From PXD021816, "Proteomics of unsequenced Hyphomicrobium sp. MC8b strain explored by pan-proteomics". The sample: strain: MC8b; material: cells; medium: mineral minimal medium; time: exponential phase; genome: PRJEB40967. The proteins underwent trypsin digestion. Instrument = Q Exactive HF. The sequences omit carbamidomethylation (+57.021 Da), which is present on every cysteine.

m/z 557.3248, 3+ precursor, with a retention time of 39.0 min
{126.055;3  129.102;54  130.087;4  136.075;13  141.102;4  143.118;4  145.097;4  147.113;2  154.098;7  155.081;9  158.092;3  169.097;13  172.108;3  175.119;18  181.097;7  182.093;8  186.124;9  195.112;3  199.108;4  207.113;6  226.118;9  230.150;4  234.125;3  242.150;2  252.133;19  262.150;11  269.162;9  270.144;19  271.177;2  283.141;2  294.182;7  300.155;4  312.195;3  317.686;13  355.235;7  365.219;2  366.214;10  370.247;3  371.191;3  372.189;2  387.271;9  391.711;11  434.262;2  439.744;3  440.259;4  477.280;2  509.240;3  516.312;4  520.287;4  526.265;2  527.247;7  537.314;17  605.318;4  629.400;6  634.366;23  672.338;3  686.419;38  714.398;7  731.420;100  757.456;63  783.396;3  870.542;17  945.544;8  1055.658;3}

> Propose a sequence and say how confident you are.
QATKDAGKIAGLEVLR
How sure: very high
Other contenders: none found

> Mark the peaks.
175.119 (y1+); 387.271 (y3+); 516.312 (y4+); 629.400 (y5+); 686.419 (y6+); 757.456 (y7+); 870.542 (y8+); 1055.658 (y10+); 672.338 (b7+); 158.092 (y1-NH3+); 271.177 (y2-NH3+); 370.247 (y3-NH3+); 182.093 (b2-H2O+); 283.141 (b3-H2O+); 526.265 (b5-H2O+); 527.247 (b5-NH3+); 783.396 (b8-NH3+); 391.711 (b8-H2O++); 172.108 (a2+); 242.150 (internal IAG); 300.155 (internal GLE); 355.235 (internal IAGL); 371.191 (internal AGLE); 372.189 (internal KDAG)

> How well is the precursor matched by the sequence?
Expected m/z 557.3247; deviation +0.2 ppm.

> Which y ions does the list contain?
y1, y3, y4, y5, y6, y7, y8 and y10.

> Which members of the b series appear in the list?
b7.

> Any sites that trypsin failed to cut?
2 in total, after K4 and K8.